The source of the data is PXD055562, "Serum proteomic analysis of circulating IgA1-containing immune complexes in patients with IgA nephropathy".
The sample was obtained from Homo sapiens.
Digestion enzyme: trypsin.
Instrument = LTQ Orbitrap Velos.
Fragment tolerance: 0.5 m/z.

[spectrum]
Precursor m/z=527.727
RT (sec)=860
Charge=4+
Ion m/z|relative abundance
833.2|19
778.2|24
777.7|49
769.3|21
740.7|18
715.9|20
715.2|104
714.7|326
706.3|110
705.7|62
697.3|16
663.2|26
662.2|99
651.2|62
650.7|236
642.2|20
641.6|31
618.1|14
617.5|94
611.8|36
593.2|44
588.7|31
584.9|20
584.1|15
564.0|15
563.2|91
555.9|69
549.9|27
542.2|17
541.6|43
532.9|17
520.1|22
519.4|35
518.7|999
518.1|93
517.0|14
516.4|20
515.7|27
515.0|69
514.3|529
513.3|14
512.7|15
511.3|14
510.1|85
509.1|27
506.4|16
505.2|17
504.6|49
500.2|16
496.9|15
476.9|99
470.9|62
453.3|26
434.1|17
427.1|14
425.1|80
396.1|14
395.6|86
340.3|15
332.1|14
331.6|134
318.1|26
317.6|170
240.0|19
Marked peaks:
- 425.1: y3 +SYR
- 650.7: y11^2
- 714.7: y12^2 +Q
- 476.9: y12^3
- 510.1: y13^3 +V
- 778.2: b14^2
- 563.2: b5-18
- 662.2: b6-18
- 564.0: b5-18 M+1
Hits:
#1 EQSHVVQDCYHGDGQSYR (very high)
Modifications: none
Molecular formula: C87H126N28O32S
Explained intensity: 23%
Bonds covered: 5 of 17
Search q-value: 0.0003
Precursor neutral mass: 2106.879 Da
Termini: one end was not made by the enzyme
Residues the ladder does not order: E1-V5, D8-G14, S16-R18